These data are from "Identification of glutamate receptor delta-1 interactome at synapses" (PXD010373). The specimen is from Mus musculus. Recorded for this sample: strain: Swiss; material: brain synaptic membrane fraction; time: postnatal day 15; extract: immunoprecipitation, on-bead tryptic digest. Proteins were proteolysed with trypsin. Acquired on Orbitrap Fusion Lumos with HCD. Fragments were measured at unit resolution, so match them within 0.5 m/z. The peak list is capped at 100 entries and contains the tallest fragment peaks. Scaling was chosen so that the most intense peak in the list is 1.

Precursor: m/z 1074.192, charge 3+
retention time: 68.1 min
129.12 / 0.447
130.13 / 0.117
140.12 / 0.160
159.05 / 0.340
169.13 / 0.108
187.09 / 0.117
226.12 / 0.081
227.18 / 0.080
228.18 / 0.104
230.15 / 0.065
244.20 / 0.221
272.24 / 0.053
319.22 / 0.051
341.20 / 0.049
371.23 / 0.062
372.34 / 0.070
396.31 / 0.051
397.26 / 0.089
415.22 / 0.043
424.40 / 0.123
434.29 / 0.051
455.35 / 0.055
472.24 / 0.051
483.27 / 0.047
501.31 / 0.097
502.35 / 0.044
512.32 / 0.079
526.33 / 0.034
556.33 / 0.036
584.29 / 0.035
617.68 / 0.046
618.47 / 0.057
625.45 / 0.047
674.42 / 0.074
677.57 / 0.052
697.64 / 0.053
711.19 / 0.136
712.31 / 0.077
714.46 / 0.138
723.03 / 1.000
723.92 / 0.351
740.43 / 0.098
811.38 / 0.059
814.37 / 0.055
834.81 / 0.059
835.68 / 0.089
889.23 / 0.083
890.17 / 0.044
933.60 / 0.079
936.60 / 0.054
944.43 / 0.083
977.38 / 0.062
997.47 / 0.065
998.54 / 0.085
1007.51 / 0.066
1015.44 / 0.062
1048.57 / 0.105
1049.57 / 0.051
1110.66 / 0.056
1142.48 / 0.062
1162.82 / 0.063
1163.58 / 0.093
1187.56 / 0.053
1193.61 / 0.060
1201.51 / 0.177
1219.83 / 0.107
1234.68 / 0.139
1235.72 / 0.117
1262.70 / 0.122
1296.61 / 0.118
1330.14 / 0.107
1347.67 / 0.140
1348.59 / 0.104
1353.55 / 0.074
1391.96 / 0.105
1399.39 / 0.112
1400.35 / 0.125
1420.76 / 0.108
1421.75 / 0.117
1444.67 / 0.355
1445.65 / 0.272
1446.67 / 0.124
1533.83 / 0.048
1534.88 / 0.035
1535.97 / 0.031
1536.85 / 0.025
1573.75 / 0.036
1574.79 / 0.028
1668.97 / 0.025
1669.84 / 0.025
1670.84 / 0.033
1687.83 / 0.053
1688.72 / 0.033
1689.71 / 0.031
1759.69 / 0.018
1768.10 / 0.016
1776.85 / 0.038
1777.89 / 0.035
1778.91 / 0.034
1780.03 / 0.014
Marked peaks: 244.20 -> y2+, 372.34 -> y3+, 501.31 -> y4+, 1347.67 -> y12+, 674.42 -> y12++, 1444.67 -> y13+, 723.03 -> y13++, 1573.75 -> y14+, 1687.83 -> y15+, 1201.51 -> y21++, 1399.39 -> y25++, 998.54 -> y27+++, 228.18 -> b2+, 424.40 -> b4+, 1234.68 -> b12+, 1420.76 -> b13+, 711.19 -> b13++, 1533.83 -> b14+, 1776.85 -> b16+, 889.23 -> b16++, 129.12 -> y1-H2O+, 226.12 -> y2-H2O+, 483.27 -> y4-H2O+, 814.37 -> y7-H2O+, 944.43 -> y8-NH3+, 396.31 -> a4+, 1048.57 -> y9+ or b10+, 1163.58 -> y10+ or b11+, 159.05 -> imm W, 502.35 -> y4+ isotope, 1235.72 -> b12+ isotope, 1348.59 -> y12+ isotope, 1421.75 -> b13+ isotope, 1445.65 -> y13+ isotope, 1534.88 -> b14+ isotope, 1574.79 -> y14+ isotope, 1688.72 -> y15+ isotope, 1777.89 -> b16+ isotope
Leading candidate: KVPVPEGLDLDAWINEPPSDSESEDEKPK, probability 0.99
Mods: none; Calculated monoisotopic mass: 3219.5459 Da; Species: Mus musculus; Neutral mass: 3219.554 Da; Order not shown by the fragments: K1-V2, P3-V4, P5-L8, D9-A12, P18-D25, P28-K29